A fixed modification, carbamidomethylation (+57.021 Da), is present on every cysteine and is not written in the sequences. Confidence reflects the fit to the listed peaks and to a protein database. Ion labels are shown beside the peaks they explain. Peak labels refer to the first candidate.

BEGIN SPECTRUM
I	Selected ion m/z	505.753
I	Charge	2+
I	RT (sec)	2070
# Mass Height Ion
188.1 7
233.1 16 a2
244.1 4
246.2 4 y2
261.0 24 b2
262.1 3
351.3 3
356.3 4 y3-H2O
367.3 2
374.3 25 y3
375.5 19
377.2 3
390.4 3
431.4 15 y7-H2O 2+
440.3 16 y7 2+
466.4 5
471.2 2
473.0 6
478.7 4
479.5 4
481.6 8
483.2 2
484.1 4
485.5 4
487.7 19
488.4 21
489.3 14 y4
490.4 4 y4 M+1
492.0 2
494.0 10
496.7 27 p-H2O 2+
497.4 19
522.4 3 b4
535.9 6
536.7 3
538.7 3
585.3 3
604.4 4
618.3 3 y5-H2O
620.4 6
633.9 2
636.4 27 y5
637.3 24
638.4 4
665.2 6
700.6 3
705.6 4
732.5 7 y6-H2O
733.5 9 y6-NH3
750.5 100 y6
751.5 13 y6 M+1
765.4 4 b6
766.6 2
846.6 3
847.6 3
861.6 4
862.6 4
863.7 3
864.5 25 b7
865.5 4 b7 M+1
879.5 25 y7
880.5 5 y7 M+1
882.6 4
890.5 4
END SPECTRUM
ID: MENFDKVK
Estimated probability: 99%
PTMs: none | Molecular formula: C44H71N11O14S | Calculated monoisotopic mass: 1009.4903 Da | Intensity explained: 60% | Bond coverage: 7 of 7

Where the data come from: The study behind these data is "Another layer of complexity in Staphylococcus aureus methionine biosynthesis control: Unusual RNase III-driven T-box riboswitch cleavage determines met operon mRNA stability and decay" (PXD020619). Sample organism: Staphylococcus aureus subsp. aureus str. Newman. Proteins were subjected to digestion with trypsin. For these spectra the fragmentation method was CID. Fragments were measured at unit resolution, so match them within 0.5 m/z.